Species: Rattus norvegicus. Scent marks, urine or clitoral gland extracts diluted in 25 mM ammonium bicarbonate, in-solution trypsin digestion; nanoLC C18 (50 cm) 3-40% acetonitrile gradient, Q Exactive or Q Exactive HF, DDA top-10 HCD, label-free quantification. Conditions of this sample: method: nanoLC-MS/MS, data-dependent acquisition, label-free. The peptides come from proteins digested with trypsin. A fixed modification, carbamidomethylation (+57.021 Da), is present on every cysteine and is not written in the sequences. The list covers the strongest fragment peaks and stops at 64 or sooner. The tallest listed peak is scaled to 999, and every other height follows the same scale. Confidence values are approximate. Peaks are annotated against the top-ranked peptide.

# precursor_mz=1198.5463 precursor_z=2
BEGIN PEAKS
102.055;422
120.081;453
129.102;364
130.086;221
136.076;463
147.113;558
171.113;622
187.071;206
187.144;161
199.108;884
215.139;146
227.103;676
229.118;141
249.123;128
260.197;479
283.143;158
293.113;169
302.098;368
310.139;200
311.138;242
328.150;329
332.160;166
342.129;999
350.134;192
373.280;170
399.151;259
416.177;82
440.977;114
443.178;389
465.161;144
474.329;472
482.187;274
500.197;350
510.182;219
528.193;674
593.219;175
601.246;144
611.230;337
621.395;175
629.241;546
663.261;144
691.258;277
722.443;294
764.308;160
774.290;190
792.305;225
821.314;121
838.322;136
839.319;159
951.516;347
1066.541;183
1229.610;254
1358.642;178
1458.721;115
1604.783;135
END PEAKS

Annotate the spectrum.
102.055 [imm. E]; 120.081 [imm. F]; 129.102 [y1-H2O]; 130.086 [y1-NH3]; 136.076 [imm. Y]; 147.113 [y1]; 171.113 [a2]; 187.071 [GE internal]; 187.144 [TI-CO internal]; 199.108 [b2]; 215.139 [TI internal]; 227.103 [PE internal]; 229.118 [VE internal]; 249.123 [TF internal]; 260.197 [y2]; 283.143 [YF-CO internal]; 293.113 [EY internal]; 302.098 [EDG internal]; 310.139 [b3-H2O]; 311.138 [YF internal]; 328.150 [b3]; 342.129 [PED internal]; 350.134 [GEY internal]; 373.280 [y3]; 399.151 [PEDG internal]; 443.178 [b4]; 465.161 [DGEY internal]; 474.329 [y4]; 482.187 [b5-H2O]; 500.197 [b5]; 528.193 [PEDGE internal]; 601.246 [a6]; 611.230 [b6-H2O]; 621.395 [y5]; 629.241 [b6]; 691.258 [PEDGEY internal]; 722.443 [y6]; 764.308 [a7]; 774.290 [b7-H2O]; 792.305 [b7]; 951.516 [y9]; 1066.541 [y10]; 1229.610 [y11]; 1358.642 [y12]; 1604.783 [y14]

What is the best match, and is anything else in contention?
TPEDGEYFVEYDGGN(+0.98)TFTILK (prob. 0.95)

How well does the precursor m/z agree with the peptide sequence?
m/z (calc) = 1198.5445; error = +1.5 ppm.

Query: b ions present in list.
b2, b3, b4, b5, b6 and b7.